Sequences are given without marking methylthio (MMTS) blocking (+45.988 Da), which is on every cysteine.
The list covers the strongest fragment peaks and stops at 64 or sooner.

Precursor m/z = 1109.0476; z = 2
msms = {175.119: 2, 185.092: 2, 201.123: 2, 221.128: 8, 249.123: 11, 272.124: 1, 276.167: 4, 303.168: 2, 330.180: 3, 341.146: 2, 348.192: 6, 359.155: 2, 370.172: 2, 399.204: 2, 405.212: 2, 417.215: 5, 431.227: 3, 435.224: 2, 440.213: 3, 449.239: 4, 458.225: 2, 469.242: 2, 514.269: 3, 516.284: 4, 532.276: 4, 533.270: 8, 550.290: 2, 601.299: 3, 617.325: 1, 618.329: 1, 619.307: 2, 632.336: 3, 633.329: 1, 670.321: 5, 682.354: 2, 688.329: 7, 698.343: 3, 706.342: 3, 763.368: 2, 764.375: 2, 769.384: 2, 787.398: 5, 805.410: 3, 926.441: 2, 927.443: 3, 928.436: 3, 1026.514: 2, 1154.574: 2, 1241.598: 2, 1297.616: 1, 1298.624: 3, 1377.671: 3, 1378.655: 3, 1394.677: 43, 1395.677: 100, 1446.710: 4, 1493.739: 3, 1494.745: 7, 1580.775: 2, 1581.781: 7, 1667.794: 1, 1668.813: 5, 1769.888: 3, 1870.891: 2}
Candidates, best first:
1. TFVTTSSVPGSQVYMVQETR: 99%
Mods: none
Molecular formula: C96H153N25O33S
Monoisotopic mass: 2216.0783 Da
Bond coverage: 15 of 19
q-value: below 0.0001
Protein: Paramyosin, long form (LOC103508718, A0A3Q0IRX6)
Protein positions: 1326-1345
Residues whose order the peaks leave open: T1-F2, G10-V13
Ion assignments: y12 (1394.677), b2 (249.123), a2 (221.128), y4 (533.270), b3 (348.192), y2 (276.167), b5-H2O (532.276), b4 (449.239), b3-H2O (330.180), b4-H2O (431.227), y5 (632.336), y13 (1493.739), b7-H2O (706.342), y7 13C (927.443), b8-H2O (805.410), y7 (926.441), internal QET-H2O (341.146), internal VQET (458.225), y14 (1580.775), y3 (405.212), b6-H2O (619.307), internal PGSQ (370.172), y6 (763.368), b5 (550.290), internal PGSQV (469.242), y1 (175.119), internal QET (359.155), y11 (1297.616), y15 (1667.794)

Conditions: Material from Diaphorina citri was analysed. Protease used: trypsin. Instrument of acquisition: Q Exactive.